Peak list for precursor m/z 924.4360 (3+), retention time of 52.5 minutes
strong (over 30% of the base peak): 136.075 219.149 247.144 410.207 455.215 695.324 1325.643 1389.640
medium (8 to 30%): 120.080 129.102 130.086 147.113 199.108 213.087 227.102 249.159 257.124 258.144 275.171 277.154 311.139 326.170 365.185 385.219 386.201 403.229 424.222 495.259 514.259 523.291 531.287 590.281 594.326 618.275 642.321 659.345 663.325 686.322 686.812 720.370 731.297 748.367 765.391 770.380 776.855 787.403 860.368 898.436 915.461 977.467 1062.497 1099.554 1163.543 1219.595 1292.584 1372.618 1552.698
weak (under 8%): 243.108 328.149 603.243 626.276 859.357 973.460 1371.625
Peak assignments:
147.113,y1+ +K
275.171,y2+ +Q
403.229,y3+ +Q
531.287,y4+ +Q
659.345,y5+ +Q
787.403,y6+ +Q
915.461,y7+ +Q
1062.497,y8+ +M[Oxidation]
1163.543,y9+ +T
1292.584,y10+ +E
1389.640,y11+ +P
695.324,y11++
1552.698,y12+ +Y
776.855,y12++
247.144,b2+ +VF
410.207,b3+ +Y
523.291,b4+ +L
594.326,b5+ +A
765.391,b7+ +GN
977.467,b9+ +PD
1219.595,b11+ +IE
129.102,y1-H2O+
130.086,y1-NH3+
258.144,y2-NH3+
385.219,y3-H2O+
386.201,y3-NH3+
514.259,y4-NH3+
642.321,y5-NH3+
770.380,y6-NH3+
898.436,y7-NH3+
1099.554,y9-CH4SO+
1325.643,y11-CH4SO+
1371.625,y11-H2O+
1372.618,y11-NH3+
663.325,y11-CH4SO++
686.322,y11-H2O++
686.812,y11-NH3++
748.367,b7-NH3+
219.149,a2+
199.108,int PE-CO
213.087,int PD
227.102,int PE
243.108,int AGN
249.159,int YL-CO
257.124,int QQ
277.154,int YL
311.139,int FY
326.170,int PDI
328.149,int PET
424.222,int FYL
455.215,int PDIE
495.259,int FYLA
603.243,int PETM[Oxidation]Q
618.275,int PDIEY
731.297,int PETM[Oxidation]QQ
120.080,Imm-F
136.075,Imm-Y
Sequences that fit:
1) VFYLAGNPDIEYPETM[Oxidation]QQQQQQK: 99%
Elemental formula: C122H183N31O41S | Calculated monoisotopic mass: 2770.2908 Da | Precursor mass error: -1.7 ppm | Matched intensity: 95% | Backbone bonds with an ion: 18 of 22 | Protein match: Glycinin G4 (GY4, P02858) | Location: 186-208 | Species: Glycine max

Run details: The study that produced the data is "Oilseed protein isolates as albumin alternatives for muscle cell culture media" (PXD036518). Sample conditions: organism: Glycine max; material: soybean protein isolate; extract: alkaline extraction, acid precipitation, soluble at pH 7.2, ultrafiltration 3 kDa. The digestion used trypsin. The measurements used Orbitrap Exploris 480 as the mass spectrometer and HCD for fragmentation.